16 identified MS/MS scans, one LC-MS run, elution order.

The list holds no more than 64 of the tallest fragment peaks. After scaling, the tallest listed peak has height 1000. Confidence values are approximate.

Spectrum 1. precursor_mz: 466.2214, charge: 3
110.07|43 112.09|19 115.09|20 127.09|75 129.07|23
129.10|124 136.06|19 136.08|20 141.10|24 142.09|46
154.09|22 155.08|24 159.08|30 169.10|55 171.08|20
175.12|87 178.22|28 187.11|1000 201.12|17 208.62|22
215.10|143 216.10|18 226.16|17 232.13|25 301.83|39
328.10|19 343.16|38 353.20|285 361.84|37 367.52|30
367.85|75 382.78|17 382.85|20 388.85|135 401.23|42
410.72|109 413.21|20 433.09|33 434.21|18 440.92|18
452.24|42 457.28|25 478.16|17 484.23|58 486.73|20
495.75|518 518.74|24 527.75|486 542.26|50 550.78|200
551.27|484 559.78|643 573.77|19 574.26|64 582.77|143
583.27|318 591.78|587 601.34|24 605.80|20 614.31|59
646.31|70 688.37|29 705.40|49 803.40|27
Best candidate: DVQSM[+15.9949]DSSLSRR (very strong, 99%)
Monoisotopic mass: 1395.6412 Da | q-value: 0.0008 | Source protein: Histone-lysine N-methyltransferase NSD3 (NSD3, Q9BZ95) | Residues the ladder does not order: D1-V2, S7-R11
Explained peaks:
- 112.09: Imm-R-NH3
- 175.12: y1
- 187.11: a2
- 201.12: internal SL
- 215.10: b2
- 216.10: internal QS
- 343.16: b3
- 353.20: y6++
- 401.23: y3-NH3
- 410.72: y7++
- 452.24: y8-CH4SO++
- 478.16: internal QSM[+15.9949]D
- 484.23: y8++
- 495.75: y9-CH4SO++
- 518.74: y9-H2O++
- 527.75: y9++
- 559.78: y10-CH4SO++
- 582.77: y10-H2O++
- 583.27: y10-NH3++
- 591.78: y10++
- 601.34: y5-NH3
- 688.37: y6-NH3
- 705.40: y6
- 803.40: y7-NH3

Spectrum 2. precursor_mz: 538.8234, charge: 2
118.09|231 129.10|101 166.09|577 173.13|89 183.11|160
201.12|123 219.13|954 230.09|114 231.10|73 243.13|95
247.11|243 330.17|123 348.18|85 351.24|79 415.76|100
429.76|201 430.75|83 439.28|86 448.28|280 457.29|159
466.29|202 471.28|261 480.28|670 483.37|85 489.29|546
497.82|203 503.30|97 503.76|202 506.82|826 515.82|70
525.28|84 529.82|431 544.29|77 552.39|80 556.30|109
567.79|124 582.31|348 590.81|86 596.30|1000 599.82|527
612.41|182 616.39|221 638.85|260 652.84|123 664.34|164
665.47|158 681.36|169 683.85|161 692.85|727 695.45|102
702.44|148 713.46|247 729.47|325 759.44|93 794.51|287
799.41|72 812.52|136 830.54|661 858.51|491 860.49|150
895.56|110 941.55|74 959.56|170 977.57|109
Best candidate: VM[+15.9949]KKIIETV (very strong, 99%)
Monoisotopic mass: 1075.6311 Da | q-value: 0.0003 | Source protein: Ubiquitin-like-conjugating enzyme ATG3 (ATG3, Q9NT62) | Residues the ladder does not order: none
Explained peaks:
- 118.09: y1
- 183.11: b2-CH4SO
- 201.12: y2-H2O
- 219.13: y2
- 231.10: internal ET
- 243.13: internal IE
- 247.11: b2
- 330.17: y3-H2O
- 348.18: y3
- 429.76: b7++
- 457.29: y8-CH4SO++
- 471.28: b8-H2O++
- 480.28: b8++
- 483.37: internal KKII
- 489.29: y8++
- 503.30: b4
- 506.82: prec-CH4SO++
- 529.82: prec-H2O++
- 552.39: b5-CH4SO
- 616.39: b5
- 665.47: b6-CH4SO
- 702.44: y6
- 729.47: b6
- 794.51: b7-CH4SO
- 812.52: y7-H2O
- 830.54: y7
- 858.51: b7
- 895.56: b8-CH4SO
- 941.55: b8-H2O
- 959.56: b8
- 977.57: y8

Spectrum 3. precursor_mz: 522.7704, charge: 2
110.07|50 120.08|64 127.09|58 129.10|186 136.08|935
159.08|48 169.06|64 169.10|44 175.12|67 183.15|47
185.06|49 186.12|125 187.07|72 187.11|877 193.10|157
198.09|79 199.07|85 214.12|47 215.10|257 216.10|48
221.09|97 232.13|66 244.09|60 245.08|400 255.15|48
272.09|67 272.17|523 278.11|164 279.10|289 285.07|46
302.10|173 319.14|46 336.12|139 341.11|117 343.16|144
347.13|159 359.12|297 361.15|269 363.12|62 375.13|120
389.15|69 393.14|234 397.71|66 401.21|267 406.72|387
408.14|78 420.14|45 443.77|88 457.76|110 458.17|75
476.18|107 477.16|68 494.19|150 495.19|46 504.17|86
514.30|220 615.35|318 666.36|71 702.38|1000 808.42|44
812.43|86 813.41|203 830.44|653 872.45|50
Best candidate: DVQSTIEPR (very strong, 99%)
Monoisotopic mass: 1043.5247 Da | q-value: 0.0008 | Source protein: RCC1 and BTB domain-containing protein 2 (RCBTB2, O95199) | Residues the ladder does not order: D1-V2
Explained peaks:
- 175.12: y1
- 187.11: a2
- 198.09: internal QS-H2O
- 215.10: b2
- 216.10: internal QS
- 255.15: y2-NH3
- 272.17: y2
- 343.16: b3
- 401.21: y3
- 406.72: y7-H2O++
- 514.30: y4
- 615.35: y5
- 702.38: y6
- 812.43: y7-H2O
- 813.41: y7-NH3
- 830.44: y7

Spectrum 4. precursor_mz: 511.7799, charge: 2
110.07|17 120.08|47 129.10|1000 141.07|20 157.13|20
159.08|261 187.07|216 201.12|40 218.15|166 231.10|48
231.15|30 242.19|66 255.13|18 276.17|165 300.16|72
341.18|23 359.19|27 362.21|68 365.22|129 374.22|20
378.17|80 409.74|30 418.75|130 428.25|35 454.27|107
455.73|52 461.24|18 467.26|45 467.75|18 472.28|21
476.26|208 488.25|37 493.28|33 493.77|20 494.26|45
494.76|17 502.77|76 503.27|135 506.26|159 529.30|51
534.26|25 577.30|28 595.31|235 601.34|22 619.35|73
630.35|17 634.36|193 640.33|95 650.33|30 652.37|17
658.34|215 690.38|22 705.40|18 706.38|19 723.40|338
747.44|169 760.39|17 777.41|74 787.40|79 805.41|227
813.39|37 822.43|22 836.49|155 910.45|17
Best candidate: DALKTEFKA (very strong, 99%)
Monoisotopic mass: 1021.5444 Da | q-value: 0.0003 | Residues the ladder does not order: none
Explained peaks:
- 120.08: Imm-F
- 159.08: a2
- 187.07: b2
- 201.12: y2-NH3
- 218.15: y2
- 231.10: internal TE
- 242.19: internal LK
- 276.17: internal FK
- 300.16: b3
- 341.18: internal KTE-H2O
- 359.19: internal KTE
- 362.21: y6++
- 365.22: y3
- 378.17: internal TEF
- 409.74: y7-H2O++
- 418.75: y7++
- 428.25: b4
- 454.27: y8++
- 467.26: b8++
- 472.28: internal LKTE
- 494.26: y4
- 502.77: prec-H2O++
- 503.27: prec-NH3++
- 506.26: internal KTEF
- 529.30: b5
- 577.30: y5-H2O
- 595.31: y5
- 630.35: a6
- 640.33: b6-H2O
- 658.34: b6
- 705.40: y6-H2O
- 706.38: y6-NH3
- 723.40: y6
- 777.41: a7
- 787.40: b7-H2O
- 805.41: b7
- 836.49: y7

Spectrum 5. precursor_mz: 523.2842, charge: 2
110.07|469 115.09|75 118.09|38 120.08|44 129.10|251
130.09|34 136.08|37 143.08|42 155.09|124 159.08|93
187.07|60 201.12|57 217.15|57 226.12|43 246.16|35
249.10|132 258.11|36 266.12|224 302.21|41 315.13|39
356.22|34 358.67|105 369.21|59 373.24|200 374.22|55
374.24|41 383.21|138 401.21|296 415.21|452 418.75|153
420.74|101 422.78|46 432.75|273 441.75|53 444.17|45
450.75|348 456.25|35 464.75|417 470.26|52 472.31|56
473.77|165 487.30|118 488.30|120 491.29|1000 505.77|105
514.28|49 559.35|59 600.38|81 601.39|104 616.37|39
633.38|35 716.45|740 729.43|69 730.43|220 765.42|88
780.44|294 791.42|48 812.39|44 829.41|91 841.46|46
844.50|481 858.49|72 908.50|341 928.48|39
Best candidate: HQFRM[+15.9949]LVV (very strong, 99%)
Monoisotopic mass: 1044.5539 Da | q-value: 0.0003 | Source protein: UV-stimulated scaffold protein A (UVSSA, Q2YD98) | Residues the ladder does not order: R4-M5
Explained peaks:
- 110.07: Imm-H
- 118.09: y1
- 120.08: Imm-F
- 217.15: y2
- 249.10: b2-NH3
- 266.12: b2
- 358.67: b5++
- 415.21: b6++
- 464.75: b7++
- 491.29: prec-CH4SO++
- 514.28: prec-H2O++
- 633.38: y5
- 716.45: y6-CH4SO
- 765.42: b6-CH4SO
- 780.44: y6
- 812.39: b6-NH3
- 829.41: b6
- 844.50: y7-CH4SO
- 908.50: y7
- 928.48: b7
Apparently also in the isolation window: DAQEILQAR [z=2] - b2 187.07, y2 246.16, b3 315.13, y3 374.22, b4 444.17, y4 487.30, y5 600.38, y6 729.43

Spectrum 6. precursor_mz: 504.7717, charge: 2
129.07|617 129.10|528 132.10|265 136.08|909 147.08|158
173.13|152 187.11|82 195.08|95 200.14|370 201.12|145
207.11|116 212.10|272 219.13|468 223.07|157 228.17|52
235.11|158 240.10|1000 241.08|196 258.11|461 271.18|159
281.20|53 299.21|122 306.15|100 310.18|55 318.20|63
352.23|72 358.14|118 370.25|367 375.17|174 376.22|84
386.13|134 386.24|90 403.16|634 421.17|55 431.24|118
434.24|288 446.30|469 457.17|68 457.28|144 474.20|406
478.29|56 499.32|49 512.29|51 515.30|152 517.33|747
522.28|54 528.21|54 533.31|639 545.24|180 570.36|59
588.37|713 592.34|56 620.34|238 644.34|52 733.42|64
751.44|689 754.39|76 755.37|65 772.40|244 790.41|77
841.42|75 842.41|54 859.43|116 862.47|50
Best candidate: EQYAAKVSI (very strong, 99%)
Monoisotopic mass: 1007.5288 Da | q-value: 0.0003 | Source protein: Zinc finger protein 143 (ZNF143, P52747) | Residues the ladder does not order: E1-Q2
Explained peaks:
- 132.10: y1
- 136.08: Imm-Y
- 187.11: internal VS
- 200.14: internal AK
- 201.12: y2-H2O
- 207.11: internal YA-CO
- 219.13: y2
- 228.17: internal KV
- 235.11: internal YA
- 240.10: b2-H2O
- 241.08: b2-NH3
- 258.11: b2
- 271.18: internal AAK
- 299.21: internal AKV
- 306.15: internal YAA
- 318.20: y3
- 370.25: internal AAKV
- 376.22: y7++
- 386.24: internal AKVS
- 403.16: b3-H2O
- 421.17: b3
- 431.24: y8-H2O++
- 434.24: internal YAAK
- 446.30: y4
- 474.20: b4-H2O
- 499.32: y5-H2O
- 517.33: y5
- 545.24: b5-H2O
- 570.36: y6-H2O
- 588.37: y6
- 733.42: y7-H2O
- 751.44: y7
- 772.40: b7-H2O
- 790.41: b7
- 859.43: b8-H2O
- 862.47: y8-NH3

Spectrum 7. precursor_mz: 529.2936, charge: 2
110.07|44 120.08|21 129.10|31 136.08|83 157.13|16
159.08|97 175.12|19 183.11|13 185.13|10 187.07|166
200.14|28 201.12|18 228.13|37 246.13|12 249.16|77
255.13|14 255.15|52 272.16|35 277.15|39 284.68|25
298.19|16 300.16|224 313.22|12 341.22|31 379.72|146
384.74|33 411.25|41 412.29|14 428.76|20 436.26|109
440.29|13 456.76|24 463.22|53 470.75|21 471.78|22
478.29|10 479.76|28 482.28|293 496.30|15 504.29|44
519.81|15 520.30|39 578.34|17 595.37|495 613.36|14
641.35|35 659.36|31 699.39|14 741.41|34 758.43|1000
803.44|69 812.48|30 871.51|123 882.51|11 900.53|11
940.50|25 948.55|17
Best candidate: DAIYLARHV (very strong, 99%)
Monoisotopic mass: 1056.5716 Da | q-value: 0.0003 | Source protein: 3-ketoacyl-CoA thiolase, mitochondrial (ACAA2, P42765) | Residues the ladder does not order: none
Explained peaks:
- 110.07: Imm-H
- 136.08: Imm-Y
- 157.13: internal AI-CO
- 159.08: a2
- 185.13: internal AI
- 187.07: b2
- 249.16: internal IY-CO
- 255.15: y2
- 272.16: a3
- 277.15: internal IY
- 298.19: y5++
- 300.16: b3
- 379.72: y6++
- 411.25: y3
- 436.26: y7++
- 463.22: b4
- 470.75: b8++
- 471.78: y8++
- 478.29: internal LARH
- 482.28: y4
- 504.29: internal YLAR
- 578.34: y5-NH3
- 595.37: y5
- 741.41: y6-NH3
- 758.43: y6
- 803.44: b7
- 871.51: y7
- 940.50: b8

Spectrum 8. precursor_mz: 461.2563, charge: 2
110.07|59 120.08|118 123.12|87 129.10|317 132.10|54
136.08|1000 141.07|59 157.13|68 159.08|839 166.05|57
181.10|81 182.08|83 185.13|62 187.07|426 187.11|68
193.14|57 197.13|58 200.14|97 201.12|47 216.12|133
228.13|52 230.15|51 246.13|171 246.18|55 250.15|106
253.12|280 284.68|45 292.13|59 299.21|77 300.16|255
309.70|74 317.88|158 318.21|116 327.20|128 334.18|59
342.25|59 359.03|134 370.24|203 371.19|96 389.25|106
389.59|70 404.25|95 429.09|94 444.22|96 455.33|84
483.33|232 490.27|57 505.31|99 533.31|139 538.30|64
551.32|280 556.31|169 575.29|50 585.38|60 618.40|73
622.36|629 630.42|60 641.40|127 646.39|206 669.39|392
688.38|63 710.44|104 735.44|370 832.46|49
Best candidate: DALAKGLYA (very strong, 99%)
Monoisotopic mass: 920.4967 Da | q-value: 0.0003 | Source protein: Unconventional myosin-If (MYO1F, O00160) | Residues the ladder does not order: D1-A2, K5-G6
Explained peaks:
- 136.08: Imm-Y
- 157.13: internal AL-CO
- 159.08: a2
- 185.13: internal AL
- 187.07: b2
- 200.14: internal AK
- 253.12: y2
- 299.21: internal KGL
- 300.16: b3
- 334.18: internal GLY
- 370.24: internal LAKG
- 371.19: b4
- 538.30: b6-H2O
- 551.32: y5
- 556.31: b6
- 622.36: y6
- 641.40: a7
- 669.39: b7
- 735.44: y7
- 832.46: b8

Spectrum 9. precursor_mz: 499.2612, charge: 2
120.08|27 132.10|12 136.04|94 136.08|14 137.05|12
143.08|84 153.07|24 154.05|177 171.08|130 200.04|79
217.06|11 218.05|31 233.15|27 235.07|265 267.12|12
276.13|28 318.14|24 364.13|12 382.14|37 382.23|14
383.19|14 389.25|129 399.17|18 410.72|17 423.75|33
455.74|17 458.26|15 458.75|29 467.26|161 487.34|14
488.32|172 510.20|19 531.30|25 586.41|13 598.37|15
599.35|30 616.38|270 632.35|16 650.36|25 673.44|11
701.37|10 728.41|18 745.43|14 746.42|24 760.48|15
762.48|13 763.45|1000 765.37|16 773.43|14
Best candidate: SM[+15.9949]FQVRTL (very strong, 99%)
Monoisotopic mass: 996.5063 Da | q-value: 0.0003 | Source protein: Platelet glycoprotein 4 (CD36, P16671) | Residues the ladder does not order: none
Explained peaks:
- 120.08: Imm-F
- 132.10: y1
- 171.08: b2-CH4SO
- 217.06: b2-H2O
- 233.15: y2
- 235.07: b2
- 276.13: internal FQ
- 318.14: b3-CH4SO
- 364.13: b3-H2O
- 382.14: b3
- 382.23: y6++
- 383.19: b6++
- 389.25: y3
- 423.75: y7-CH4SO++
- 455.74: y7++
- 467.26: prec-CH4SO++
- 488.32: y4
- 510.20: b4
- 531.30: internal FQVR
- 598.37: y5-H2O
- 599.35: y5-NH3
- 616.38: y5
- 701.37: b6-CH4SO
- 745.43: y6-H2O
- 746.42: y6-NH3
- 763.45: y6
- 765.37: b6

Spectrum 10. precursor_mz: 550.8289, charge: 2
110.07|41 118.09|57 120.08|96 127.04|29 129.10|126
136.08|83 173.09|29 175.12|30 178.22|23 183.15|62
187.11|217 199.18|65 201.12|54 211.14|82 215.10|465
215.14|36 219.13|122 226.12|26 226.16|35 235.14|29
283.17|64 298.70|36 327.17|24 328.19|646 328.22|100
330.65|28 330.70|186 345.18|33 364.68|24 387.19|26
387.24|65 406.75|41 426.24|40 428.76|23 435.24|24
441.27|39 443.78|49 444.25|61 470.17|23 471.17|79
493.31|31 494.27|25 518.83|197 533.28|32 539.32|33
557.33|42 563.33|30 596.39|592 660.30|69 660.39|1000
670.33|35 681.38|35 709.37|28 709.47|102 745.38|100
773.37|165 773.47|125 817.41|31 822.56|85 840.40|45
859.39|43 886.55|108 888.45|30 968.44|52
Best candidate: DVLIPKIM[+15.9949]R (very strong, 99%)
Monoisotopic mass: 1099.6424 Da | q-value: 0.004 | Source protein: COX assembly mitochondrial protein homolog (CMC1, Q7Z7K0) | Residues the ladder does not order: I7-M8
Explained peaks:
- 175.12: y1
- 183.15: internal IP-CO
- 187.11: a2
- 211.14: internal IP
- 215.10: b2
- 226.16: internal PK
- 298.70: y5-CH4SO++
- 328.19: b3
- 330.70: y5++
- 387.24: y6++
- 435.24: y3
- 441.27: b4
- 443.78: y7++
- 493.31: y8++
- 518.83: prec-CH4SO++
- 563.33: y4
- 596.39: y5-CH4SO
- 660.39: y5
- 709.47: y6-CH4SO
- 773.47: y6
- 822.56: y7-CH4SO
- 886.55: y7

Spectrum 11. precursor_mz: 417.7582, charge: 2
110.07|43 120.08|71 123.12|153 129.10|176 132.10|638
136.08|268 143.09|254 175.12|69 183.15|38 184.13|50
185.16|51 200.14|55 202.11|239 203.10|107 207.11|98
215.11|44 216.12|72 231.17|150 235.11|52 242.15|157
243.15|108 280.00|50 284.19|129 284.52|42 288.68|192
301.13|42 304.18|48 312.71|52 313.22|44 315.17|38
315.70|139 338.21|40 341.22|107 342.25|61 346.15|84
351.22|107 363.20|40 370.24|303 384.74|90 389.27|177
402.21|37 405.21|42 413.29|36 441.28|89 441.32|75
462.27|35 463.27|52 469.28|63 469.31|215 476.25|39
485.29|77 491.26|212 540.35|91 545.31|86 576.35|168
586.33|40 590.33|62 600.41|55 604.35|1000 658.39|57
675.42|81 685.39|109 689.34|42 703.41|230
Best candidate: YAKGALVL (strong, 85%); FSKQIVL (very weak, 10%)
The fragments do not clearly separate these candidates.
Monoisotopic mass: 833.5011 Da | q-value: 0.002 | Source protein: Glycogenin-1 (GYG1, P46976) | Residues the ladder does not order: Y1-A2, G4-A5
Explained peaks, taking the likeliest candidate:
- 132.10: y1
- 136.08: Imm-Y
- 207.11: a2
- 231.17: y2
- 235.11: b2
- 242.15: internal GAL
- 341.22: internal GALV
- 363.20: b3
- 370.24: internal KGAL
- 402.21: b4-H2O
- 463.27: a5
- 491.26: b5
- 576.35: a6
- 586.33: b6-H2O
- 600.41: y6
- 604.35: b6
- 675.42: a7
- 703.41: b7

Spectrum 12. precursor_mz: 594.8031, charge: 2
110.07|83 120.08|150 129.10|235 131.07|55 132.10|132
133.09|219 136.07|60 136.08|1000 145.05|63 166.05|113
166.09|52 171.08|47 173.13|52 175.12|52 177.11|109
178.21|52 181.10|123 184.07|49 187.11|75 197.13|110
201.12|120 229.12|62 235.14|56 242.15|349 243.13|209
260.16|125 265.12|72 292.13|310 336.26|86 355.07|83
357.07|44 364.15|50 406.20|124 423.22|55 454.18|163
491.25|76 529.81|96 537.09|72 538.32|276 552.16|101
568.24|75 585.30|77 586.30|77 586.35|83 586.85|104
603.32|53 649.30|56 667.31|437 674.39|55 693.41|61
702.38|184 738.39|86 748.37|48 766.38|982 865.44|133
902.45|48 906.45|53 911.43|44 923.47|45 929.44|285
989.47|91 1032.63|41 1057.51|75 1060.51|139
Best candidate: KM[+15.9949]YEVVYQI (very strong, 99%)
Monoisotopic mass: 1187.5896 Da | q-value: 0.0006 | Source protein: Prenylcysteine oxidase 1 (PCYOX1, Q9UHG3) | Residues the ladder does not order: M2-E4
Explained peaks:
- 132.10: y1
- 136.08: Imm-Y
- 201.12: internal EV-CO
- 229.12: internal EV
- 242.15: y2-H2O
- 243.13: y2-NH3
- 260.16: y2
- 292.13: internal YQ
- 406.20: y3-NH3
- 423.22: y3
- 491.25: internal YEVV
- 568.24: b4
- 603.32: b5-CH4SO
- 649.30: b5-H2O
- 667.31: b5
- 702.38: b6-CH4SO
- 738.39: a6
- 748.37: b6-H2O
- 766.38: b6
- 865.44: b7-CH4SO
- 911.43: b7-H2O
- 929.44: b7
- 1057.51: b8
- 1060.51: y8

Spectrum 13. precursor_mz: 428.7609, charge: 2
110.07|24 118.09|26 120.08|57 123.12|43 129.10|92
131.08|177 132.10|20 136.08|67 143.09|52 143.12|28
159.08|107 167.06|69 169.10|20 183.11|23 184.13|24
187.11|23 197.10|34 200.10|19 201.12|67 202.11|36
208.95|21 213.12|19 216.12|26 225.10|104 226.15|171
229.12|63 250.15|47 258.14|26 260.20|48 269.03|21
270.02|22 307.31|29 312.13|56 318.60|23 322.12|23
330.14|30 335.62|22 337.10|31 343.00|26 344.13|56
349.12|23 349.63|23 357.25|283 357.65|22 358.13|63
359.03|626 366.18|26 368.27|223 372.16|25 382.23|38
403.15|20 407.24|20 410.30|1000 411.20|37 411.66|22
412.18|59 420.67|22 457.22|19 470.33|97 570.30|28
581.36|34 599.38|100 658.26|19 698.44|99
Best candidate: SAVELPKI (very strong, 99%)
Monoisotopic mass: 855.5066 Da | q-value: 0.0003 | Source protein: Lys-63-specific deubiquitinase BRCC36 (BRCC3, P46736) | Residues the ladder does not order: S1-A2
Explained peaks:
- 131.08: a2
- 132.10: y1
- 159.08: b2
- 258.14: b3
- 260.20: y2
- 357.25: y3
- 470.33: y4
- 581.36: y5-H2O
- 599.38: y5
- 698.44: y6

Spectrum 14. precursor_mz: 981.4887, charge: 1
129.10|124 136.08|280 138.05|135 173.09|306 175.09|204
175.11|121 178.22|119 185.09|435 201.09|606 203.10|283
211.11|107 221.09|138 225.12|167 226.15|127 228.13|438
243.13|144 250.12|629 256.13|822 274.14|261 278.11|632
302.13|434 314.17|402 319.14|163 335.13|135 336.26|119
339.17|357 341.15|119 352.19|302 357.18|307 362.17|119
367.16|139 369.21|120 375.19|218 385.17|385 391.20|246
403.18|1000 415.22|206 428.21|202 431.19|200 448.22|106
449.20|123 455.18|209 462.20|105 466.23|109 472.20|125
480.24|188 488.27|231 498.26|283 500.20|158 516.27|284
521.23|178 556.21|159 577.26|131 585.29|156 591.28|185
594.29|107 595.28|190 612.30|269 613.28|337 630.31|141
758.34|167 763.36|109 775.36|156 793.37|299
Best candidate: TTAELNYGL (very strong, 99%)
Monoisotopic mass: 980.4815 Da | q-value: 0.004 | Source protein: Zinc finger MYM-type protein 2 (ZMYM2, Q9UBW7) | Residues the ladder does not order: G8-L9
Explained peaks:
- 136.08: Imm-Y
- 175.11: a2
- 203.10: b2
- 274.14: b3
- 302.13: internal TAE
- 314.17: internal AEL
- 335.13: internal NYG
- 339.17: internal ELN-H2O
- 352.19: y3
- 357.18: internal ELN
- 375.19: a4
- 385.17: b4-H2O
- 391.20: internal LNY
- 403.18: b4
- 415.22: internal TAEL
- 428.21: internal AELN
- 448.22: y4-H2O
- 449.20: y4-NH3
- 466.23: y4
- 488.27: a5
- 498.26: b5-H2O
- 516.27: b5
- 612.30: b6-H2O
- 613.28: b6-NH3
- 630.31: b6
- 775.36: b7-H2O
- 793.37: b7

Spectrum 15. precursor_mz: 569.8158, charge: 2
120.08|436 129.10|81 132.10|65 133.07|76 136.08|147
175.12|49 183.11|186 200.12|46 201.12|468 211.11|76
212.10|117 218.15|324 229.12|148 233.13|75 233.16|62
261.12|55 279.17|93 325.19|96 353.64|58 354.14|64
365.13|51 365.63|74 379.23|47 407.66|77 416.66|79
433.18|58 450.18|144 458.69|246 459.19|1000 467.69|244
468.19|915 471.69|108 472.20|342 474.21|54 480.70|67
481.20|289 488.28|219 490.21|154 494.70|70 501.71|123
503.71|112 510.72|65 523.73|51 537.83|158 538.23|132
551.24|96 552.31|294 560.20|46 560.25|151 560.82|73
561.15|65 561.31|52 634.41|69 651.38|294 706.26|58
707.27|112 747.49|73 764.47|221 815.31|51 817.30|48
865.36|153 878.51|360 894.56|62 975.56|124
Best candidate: YPNLVTIYR (very strong, 99%)
Monoisotopic mass: 1137.6182 Da | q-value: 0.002 | Source protein: Sp110 nuclear body protein (SP110, Q9HB58) | Residues the ladder does not order: T6-Y8
Explained peaks:
- 136.08: Imm-Y
- 175.12: y1
- 233.13: a2
- 261.12: b2
- 488.28: y8++
- 552.31: y4
- 651.38: y5
- 764.47: y6
- 878.51: y7
- 975.56: y8

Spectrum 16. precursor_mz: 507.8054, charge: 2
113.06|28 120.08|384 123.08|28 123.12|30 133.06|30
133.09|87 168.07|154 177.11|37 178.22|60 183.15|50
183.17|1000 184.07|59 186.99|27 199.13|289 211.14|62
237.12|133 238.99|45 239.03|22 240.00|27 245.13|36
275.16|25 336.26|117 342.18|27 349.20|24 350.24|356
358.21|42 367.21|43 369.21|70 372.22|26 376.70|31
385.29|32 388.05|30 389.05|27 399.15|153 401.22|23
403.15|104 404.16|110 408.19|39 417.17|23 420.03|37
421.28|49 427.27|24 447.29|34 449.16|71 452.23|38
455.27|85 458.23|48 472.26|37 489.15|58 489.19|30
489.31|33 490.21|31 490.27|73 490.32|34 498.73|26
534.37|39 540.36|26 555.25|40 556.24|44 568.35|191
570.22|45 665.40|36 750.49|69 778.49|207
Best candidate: LPFPLPLFA (very strong, 99%)
Monoisotopic mass: 1013.5950 Da | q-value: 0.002 | Source protein: NADH dehydrogenase [ubiquinone] 1 alpha subcomplex subunit 9, mitochondrial (NDUFA9, Q16795) | Residues the ladder does not order: L1-P2, F8-A9
Explained peaks:
- 120.08: Imm-F
- 183.15: a2
- 211.14: b2
- 237.12: y2
- 342.18: internal PFP
- 358.21: b3
- 421.28: internal PLPL
- 427.27: a4
- 455.27: b4
- 540.36: a5
- 568.35: b5
- 665.40: b6
- 750.49: a7
- 778.49: b7

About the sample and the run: Sampled organism(s): Homo sapiens. The study maps HLA class I peptides presented by primary hepatocytes isolated from liver tissue of patients with HBV infection and/or hepatocellular carcinoma, to find HBV-derived and tumour-associated antigen peptides for immunotherapy. Hepatocytes from tumour-free and tumour tissues were isolated without perfusion, HLA-I complexes were immunoprecipitated, and the eluted peptides were identified by LC-MS/MS. The sample: extract: HLA-I bound peptides (immunoprecipitation). The workflow contained no protease digestion step. Tandem mass spectra were obtained on Orbitrap Fusion Lumos by means of HCD fragmentation.